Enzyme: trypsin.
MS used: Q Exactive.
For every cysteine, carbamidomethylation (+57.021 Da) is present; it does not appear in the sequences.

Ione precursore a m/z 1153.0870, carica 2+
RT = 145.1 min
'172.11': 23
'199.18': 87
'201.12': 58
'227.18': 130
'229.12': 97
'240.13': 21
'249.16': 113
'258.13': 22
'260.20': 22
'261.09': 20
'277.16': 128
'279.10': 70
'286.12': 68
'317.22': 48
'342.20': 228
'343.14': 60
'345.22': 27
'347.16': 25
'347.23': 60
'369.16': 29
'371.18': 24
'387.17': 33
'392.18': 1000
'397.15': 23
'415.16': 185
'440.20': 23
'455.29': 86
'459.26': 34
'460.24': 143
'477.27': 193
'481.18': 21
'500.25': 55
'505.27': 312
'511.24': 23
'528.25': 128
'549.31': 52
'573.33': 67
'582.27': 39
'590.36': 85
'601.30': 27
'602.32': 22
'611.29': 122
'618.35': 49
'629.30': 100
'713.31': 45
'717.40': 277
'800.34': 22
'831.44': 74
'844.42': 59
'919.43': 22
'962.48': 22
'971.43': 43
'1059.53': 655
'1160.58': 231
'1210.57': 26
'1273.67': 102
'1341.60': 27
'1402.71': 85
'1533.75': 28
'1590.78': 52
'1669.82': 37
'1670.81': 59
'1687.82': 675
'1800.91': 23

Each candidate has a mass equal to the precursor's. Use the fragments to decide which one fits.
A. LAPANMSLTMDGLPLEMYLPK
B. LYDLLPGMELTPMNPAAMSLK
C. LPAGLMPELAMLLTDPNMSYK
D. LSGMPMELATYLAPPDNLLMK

LYDLLPGMELTPMNPAAMSLK (B).

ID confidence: 99%
Fragment matches: 260.20 [y2]; 347.23 [y3]; 549.31 [y5]; 717.40 [y7]; 831.44 [y8]; 962.48 [y9]; 1059.53 [y10]; 1160.58 [y11]; 1273.67 [y12]; 1402.71 [y13]; 1533.75 [y14]; 1590.78 [y15]; 1687.82 [y16]; 844.42 [y16(2+)]; 1800.91 [y17]; 277.16 [b2]; 392.18 [b3]; 505.27 [b4]; 618.35 [b5]; 1669.82 [y16-H2O]; 1670.81 [y16-NH3]; 249.16 [a2]; 477.27 [a4]; 590.36 [a5]; 199.18 [internal LL-CO]; 201.12 [internal SL]; 227.18 [internal LL]; 229.12 [internal DL]; 240.13 [internal PAA]; 261.09 [internal ME]; 279.10 [internal YD]; 286.12 [internal PGM]; 342.20 [internal DLL]; 343.14 [internal PMN]; 371.18 [internal PAAM]; 415.16 [internal PGME]; 440.20 [internal PMNP]; 511.24 [internal PMNPA]; 528.25 [internal PGMEL]; 582.27 [internal PMNPAA]; 629.30 [internal PGMELT]